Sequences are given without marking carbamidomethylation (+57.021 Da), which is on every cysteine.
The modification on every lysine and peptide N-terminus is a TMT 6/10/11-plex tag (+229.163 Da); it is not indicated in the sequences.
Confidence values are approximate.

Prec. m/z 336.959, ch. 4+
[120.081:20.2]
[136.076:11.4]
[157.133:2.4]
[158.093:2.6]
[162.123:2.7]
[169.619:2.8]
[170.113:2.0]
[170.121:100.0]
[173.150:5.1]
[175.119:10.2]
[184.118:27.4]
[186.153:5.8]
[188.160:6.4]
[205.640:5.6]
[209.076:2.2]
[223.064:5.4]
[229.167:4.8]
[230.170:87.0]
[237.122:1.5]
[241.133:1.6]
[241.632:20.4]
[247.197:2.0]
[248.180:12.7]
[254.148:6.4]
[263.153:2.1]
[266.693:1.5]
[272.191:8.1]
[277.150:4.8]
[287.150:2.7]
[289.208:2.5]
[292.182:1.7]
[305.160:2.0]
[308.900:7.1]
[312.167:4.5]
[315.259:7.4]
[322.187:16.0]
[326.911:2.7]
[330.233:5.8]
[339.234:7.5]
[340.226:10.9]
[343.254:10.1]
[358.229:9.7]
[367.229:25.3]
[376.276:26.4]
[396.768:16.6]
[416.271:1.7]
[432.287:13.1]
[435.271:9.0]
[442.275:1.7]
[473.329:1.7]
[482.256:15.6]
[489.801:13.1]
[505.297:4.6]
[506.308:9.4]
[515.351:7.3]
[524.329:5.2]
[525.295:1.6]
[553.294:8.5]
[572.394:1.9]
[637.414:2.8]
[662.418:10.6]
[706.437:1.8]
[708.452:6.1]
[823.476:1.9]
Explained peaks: 376.276 [y(1)], 266.693 [y(2)^2], 340.226 [y(3)^2], 396.768 [y(4)^2], 432.287 [y(5)^2], 489.801 [y(6)^2], 367.229 [b(1)], 184.118 [b(1)^2], 482.256 [b(2)], 241.632 [b(2)^2], 553.294 [b(3)], 277.150 [b(3)^2], 515.351 [y(2)-NH3], 662.418 [y(3)-NH3], 339.234 [a(1)], 525.295 [a(3)], 120.081 [F immonium], 230.170 [intact tag]
Call: HDAIFRK [confident]
Molecular formula: C56[13C]8H103N15[15N]2O14
Explained intensity: 50%
Cleavages seen: 6 of 6
Organism: Homo sapiens

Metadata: The sample was taken from Homo sapiens. Proteins were subjected to digestion with trypsin. Instrument and fragmentation method: Q Exactive, HCD.